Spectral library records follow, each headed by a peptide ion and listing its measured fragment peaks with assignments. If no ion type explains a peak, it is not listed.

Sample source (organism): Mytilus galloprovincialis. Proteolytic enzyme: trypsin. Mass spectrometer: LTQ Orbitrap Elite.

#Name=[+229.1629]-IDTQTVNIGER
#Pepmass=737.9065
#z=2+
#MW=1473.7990
│ mz │ Abund │ ion │
│ 112.087 │ 60 │ imm. R-NH3 │
│ 158.092 │ 119 │ y1-NH3 │
│ 175.119 │ 656 │ y1 │
│ 230.170 │ 962 │ cleaved tag │
│ 315.259 │ 202 │ a1 │
│ 343.254 │ 108 │ b1 │
│ 344.157 │ 102 │ y3-NH3 │
│ 361.183 │ 98 │ y3 │
│ 458.282 │ 322 │ b2 │
│ 474.266 │ 74 │ y4 │
│ 559.327 │ 132 │ b3 │
│ 571.285 │ 125 │ y5-NH3 │
│ 659.394 │ 136 │ a4 │
│ 687.388 │ 432 │ b4 │
│ 760.437 │ 93 │ a5 │
│ 770.426 │ 148 │ b5-H2O │
│ 788.434 │ 620 │ b5 │
│ 859.510 │ 68 │ a6 │
│ 887.504 │ 266 │ b6 │
│ 916.483 │ 165 │ y8 │
│ 1001.549 │ 363 │ b7 │
│ 1017.533 │ 1000 │ y9 │
│ 1114.628 │ 73 │ b8 │
│ 1132.562 │ 523 │ y10 │
│ 1474.803 │ 203 │ parent │
Estimated probability: 99%

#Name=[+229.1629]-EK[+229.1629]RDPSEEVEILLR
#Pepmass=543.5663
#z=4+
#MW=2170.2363
│ mz │ Abund │ ion │
│ 102.055 │ 464 │ imm. E │
│ 175.119 │ 730 │ y1 │
│ 230.170 │ 485 │ cleaved tag │
│ 271.176 │ 225 │ y2-NH3 │
│ 288.203 │ 207 │ y2 │
│ 401.287 │ 300 │ y3 │
│ 514.371 │ 397 │ y4 │
│ 625.400 │ 162 │ y5-H2O │
│ 643.412 │ 1000 │ y5 │
│ 742.478 │ 316 │ y6 │
│ 871.522 │ 461 │ y7 │
│ 1184.645 │ 768 │ y10 │
Estimated probability: 99%

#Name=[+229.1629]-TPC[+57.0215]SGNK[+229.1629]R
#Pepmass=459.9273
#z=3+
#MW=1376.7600
│ mz │ Abund │ ion │
│ 112.087 │ 106 │ imm. R-NH3 │
│ 158.092 │ 81 │ y1-NH3 │
│ 175.118 │ 334 │ y1 │
│ 230.170 │ 1000 │ cleaved tag │
│ 303.222 │ 288 │ a1 │
│ 331.218 │ 828 │ b1 │
│ 515.350 │ 155 │ y2-NH3 │
│ 524.281 │ 76 │ y7++ │
│ 588.301 │ 164 │ b3 │
│ 675.329 │ 64 │ b4 │
│ 686.416 │ 248 │ y4-NH3 │
│ 732.352 │ 98 │ b5 │
│ 773.446 │ 421 │ y5-NH3 │
│ 790.468 │ 123 │ y5 │
│ 846.387 │ 88 │ b6 │
│ 933.473 │ 163 │ y6-NH3 │
│ 950.501 │ 103 │ y6 │
Estimated probability: 99%

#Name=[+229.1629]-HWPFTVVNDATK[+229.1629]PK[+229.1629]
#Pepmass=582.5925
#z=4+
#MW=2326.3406
│ mz │ Abund │ ion │
│ 110.071 │ 130 │ imm. H │
│ 120.081 │ 84 │ imm. F │
│ 159.092 │ 281 │ imm. W │
│ 230.170 │ 747 │ cleaved tag │
│ 328.165 │ 178 │ int PFT-H2O │
│ 339.234 │ 102 │ a1 │
│ 346.177 │ 69 │ int PFT │
│ 367.229 │ 839 │ b1 │
│ 376.275 │ 103 │ y1 │
│ 473.328 │ 539 │ y2 │
│ 525.315 │ 150 │ a2 │
│ 553.308 │ 1000 │ b2 │
│ 769.433 │ 43 │ a4 │
│ 797.429 │ 106 │ b4 │
│ 880.466 │ 190 │ b5-H2O │
│ 898.476 │ 99 │ b5 │
│ 979.528 │ 40 │ b6-H2O │
│ 997.541 │ 41 │ b6 │
│ 1231.735 │ 178 │ y7 │
│ 1330.803 │ 100 │ y8 │
Estimated probability: 99%